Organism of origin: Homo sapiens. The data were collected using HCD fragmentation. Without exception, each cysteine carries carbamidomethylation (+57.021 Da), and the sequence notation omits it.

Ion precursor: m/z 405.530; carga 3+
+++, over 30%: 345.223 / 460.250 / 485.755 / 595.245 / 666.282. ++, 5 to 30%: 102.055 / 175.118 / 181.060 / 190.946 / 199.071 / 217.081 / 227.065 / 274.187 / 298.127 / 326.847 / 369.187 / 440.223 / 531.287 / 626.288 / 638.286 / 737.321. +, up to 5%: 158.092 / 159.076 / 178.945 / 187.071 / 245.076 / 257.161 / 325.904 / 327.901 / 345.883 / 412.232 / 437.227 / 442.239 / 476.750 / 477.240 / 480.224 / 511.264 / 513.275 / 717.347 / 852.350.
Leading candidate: EDPRDAADAVR [99%]
Calculated monoisotopic mass: 1213.5687 Da
Share of listed intensity explained: 86%
Cleavages seen: 8 of 10
Precursor neutral mass: 1213.568 Da
Fragment ions: {"102.06": "a1", "158.09": "y1-NH3", "159.08": "DA-CO internal", "175.12": "y1", "187.07": "DA internal", "217.08": "a2", "227.07": "b2-H2O", "245.08": "b2", "257.16": "y2-NH3", "274.19": "y2", "298.13": "b5-H2O++", "345.22": "y3", "369.19": "DPR internal", "437.23": "y8++", "440.22": "PRDA internal", "442.24": "y4-H2O", "460.25": "y4", "476.75": "y9-H2O++", "477.24": "y9-NH3++", "485.76": "y9++", "511.26": "PRDAA internal", "513.28": "y5-H2O", "531.29": "y5", "595.25": "b5-H2O", "626.29": "PRDAAD internal", "666.28": "b6-H2O", "717.35": "y7", "737.32": "b7-H2O", "852.35": "b8-H2O"}